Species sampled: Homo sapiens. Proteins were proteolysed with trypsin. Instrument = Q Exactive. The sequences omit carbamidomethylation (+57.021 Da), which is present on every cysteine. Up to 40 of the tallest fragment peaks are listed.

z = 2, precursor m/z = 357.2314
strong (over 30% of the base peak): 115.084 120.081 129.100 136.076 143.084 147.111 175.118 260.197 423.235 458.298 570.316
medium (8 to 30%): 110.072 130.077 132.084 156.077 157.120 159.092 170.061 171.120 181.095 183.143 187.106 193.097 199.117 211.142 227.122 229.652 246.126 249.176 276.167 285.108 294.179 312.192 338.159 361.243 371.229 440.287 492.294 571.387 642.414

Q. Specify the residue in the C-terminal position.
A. That is lysine (K).

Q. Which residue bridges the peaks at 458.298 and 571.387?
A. gap=113.089; residue=leucine or isoleucine (L/I); residue mass=113.084

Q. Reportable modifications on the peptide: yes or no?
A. No modification to report.

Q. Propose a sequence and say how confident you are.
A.
- AALPLTK (very likely)

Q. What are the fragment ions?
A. b(2) = 143.084, y(1) = 147.111, y(4) 2+ = 229.652, internal PLT-H2O = 294.179, internal PLT = 312.192, y(3) = 361.243, y(4)-H2O = 440.287, y(4) = 458.298, y(5) = 571.387, y(6) = 642.414

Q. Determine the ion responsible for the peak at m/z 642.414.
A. For m/z 642.414, the assignment is y(6): the last 6 residues (ALPLTK), charge 1+.

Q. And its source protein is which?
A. Single-minded homolog 1 (SIM1, P81133), residues 494 to 500.

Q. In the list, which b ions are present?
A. b2.

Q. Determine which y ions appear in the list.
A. y1, y3, y4, y5 and y6.